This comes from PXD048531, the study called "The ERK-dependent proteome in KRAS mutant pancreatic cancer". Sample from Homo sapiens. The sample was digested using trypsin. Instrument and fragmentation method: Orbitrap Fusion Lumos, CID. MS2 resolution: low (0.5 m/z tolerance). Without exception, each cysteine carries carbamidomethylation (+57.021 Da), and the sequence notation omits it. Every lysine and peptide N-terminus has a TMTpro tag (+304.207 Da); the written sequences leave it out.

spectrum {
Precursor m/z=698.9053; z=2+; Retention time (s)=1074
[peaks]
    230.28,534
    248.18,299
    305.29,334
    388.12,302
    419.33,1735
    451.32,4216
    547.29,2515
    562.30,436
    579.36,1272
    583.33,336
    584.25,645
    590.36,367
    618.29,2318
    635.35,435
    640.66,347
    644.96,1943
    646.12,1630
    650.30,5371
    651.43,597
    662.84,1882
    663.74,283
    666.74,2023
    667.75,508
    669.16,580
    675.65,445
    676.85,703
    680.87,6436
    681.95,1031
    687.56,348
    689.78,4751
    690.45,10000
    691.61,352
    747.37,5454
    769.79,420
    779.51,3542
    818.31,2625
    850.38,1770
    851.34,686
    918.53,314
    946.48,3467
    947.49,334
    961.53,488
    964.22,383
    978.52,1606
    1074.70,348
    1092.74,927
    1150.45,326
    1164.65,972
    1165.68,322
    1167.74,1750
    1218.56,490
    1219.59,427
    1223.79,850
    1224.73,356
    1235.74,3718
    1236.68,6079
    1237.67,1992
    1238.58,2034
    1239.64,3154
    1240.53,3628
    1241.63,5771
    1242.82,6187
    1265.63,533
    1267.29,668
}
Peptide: NQAEAQK (0.99)
Modifications: only the fixed ones | Chemical formula: C47[13C]14H103N13[15N]4O19 | Theoretical neutral mass: 1395.7967 Da | Error: -0.5 ppm | Cleavages seen: 6 of 6 | Protein's organism: Homo sapiens | Observed mass: 1395.796 Da
Matched peaks: {"b4": 747.37, "y3": 650.30, "parent-H2O(2+)": 689.78, "y1": 451.32, "y4": 779.51, "b6": 946.48, "b5": 818.31, "b2": 547.29, "b3": 618.29, "y5": 850.38, "b1": 419.33, "y6": 978.52, "y2": 579.36, "y5 M+1": 851.34, "y3 M+1": 651.43, "y6-NH3": 961.53, "y2-NH3": 562.30, "a3": 590.36, "b6 M+1": 947.49, "a6": 918.53}